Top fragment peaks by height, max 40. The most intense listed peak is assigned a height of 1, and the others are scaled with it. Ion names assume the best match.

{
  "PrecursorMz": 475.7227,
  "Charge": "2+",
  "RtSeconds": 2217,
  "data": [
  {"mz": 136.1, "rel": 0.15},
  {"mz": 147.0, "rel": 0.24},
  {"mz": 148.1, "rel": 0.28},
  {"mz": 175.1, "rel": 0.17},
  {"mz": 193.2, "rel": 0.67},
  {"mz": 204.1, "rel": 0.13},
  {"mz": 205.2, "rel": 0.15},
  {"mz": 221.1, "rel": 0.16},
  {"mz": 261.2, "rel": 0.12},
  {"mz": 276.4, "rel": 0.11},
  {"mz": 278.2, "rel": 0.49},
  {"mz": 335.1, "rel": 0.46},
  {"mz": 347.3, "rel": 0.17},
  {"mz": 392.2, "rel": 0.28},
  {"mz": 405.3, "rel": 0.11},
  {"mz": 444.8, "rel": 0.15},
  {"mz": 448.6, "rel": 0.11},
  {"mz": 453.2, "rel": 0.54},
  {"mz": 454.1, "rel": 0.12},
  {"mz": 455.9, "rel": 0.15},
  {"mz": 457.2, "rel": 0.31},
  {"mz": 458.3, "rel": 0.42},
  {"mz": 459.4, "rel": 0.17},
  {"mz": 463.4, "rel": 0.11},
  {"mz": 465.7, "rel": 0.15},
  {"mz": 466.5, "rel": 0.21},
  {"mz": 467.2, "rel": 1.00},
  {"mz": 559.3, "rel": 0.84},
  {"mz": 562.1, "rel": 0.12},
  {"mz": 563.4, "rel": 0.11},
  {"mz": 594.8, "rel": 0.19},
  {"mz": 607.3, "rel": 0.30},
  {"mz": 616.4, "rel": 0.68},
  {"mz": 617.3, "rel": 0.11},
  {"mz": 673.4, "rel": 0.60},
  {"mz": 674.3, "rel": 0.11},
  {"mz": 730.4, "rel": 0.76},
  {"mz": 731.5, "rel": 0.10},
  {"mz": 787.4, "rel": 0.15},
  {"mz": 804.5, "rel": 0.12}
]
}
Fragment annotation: y4 at 559.3 | y5 +N at 673.4 | y6 +G at 730.4 | b1 +[Carbamidomethyl]-Y at 221.1 | b2 +G at 278.2 | b3 +N at 392.2 | a1 at 193.2 | Y immonium at 136.1 | y5 iso1 at 674.3 | y6 iso1 at 731.5
Candidate: [Carbamidomethyl]-YGNPWEK [0.55]; alternatively YGNPWE[Carbamidomethyl]K [0.05]
The fragments leave the site open.
Measured neutral mass: 949.431 Da

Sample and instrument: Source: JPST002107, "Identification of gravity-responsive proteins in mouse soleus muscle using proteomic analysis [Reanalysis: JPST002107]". The sample comes from Mus musculus. Sample conditions: strain: C57BL/6J; material: soleus muscle; treatment: spaceflight. Enzyme: trypsin. MS/MS acquired on LTQ Orbitrap Elite. MS2 resolution: low (0.5 m/z tolerance).